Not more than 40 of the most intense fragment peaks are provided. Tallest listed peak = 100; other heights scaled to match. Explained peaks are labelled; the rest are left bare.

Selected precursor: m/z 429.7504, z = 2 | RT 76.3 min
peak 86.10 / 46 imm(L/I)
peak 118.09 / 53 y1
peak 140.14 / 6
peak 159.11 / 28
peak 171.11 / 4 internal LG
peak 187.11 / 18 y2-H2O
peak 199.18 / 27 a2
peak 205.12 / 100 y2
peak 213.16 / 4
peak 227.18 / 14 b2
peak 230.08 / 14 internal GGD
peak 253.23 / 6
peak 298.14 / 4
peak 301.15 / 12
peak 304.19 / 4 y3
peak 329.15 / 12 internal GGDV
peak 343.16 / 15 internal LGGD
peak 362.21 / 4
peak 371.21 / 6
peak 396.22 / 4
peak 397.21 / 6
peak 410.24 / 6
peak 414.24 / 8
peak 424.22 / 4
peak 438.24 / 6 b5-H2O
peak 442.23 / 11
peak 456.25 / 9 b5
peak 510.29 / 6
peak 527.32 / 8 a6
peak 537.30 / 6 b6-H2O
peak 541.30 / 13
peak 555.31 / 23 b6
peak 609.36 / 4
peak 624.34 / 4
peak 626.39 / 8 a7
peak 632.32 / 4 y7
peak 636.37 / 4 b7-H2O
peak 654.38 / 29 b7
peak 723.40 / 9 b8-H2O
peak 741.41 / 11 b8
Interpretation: LLGGDVVSV [0.99]
Mods: none
Formula: C38H67N9O13
Bond coverage: 5 of 8
Measured neutral mass: 857.486 Da

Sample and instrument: Source species: Homo sapiens. The study characterises the HLA class I immunopeptidome of an Ewing sarcoma cell line expressing HLA-A*02:01 to find presented epitopes of the tumour-associated antigen LOXHD1. Cells were analysed before and after interferon gamma exposure, and the eluted peptides were fractionated into pools before LC-MS. Sample details: run type: fraction series; strain: SK-N-MC expressing HLA-A*02:01; material: cells; health: Ewing sarcoma; treatment: interferon gamma; dose: 100 IU/mL; time: 24 h; extract: HLA class I peptides (bb7.2 immunoprecipitation); fraction: 10. Sample preparation did not include digestion with a protease. The fragmentation method was HCD, and the measurements were made on Orbitrap Fusion.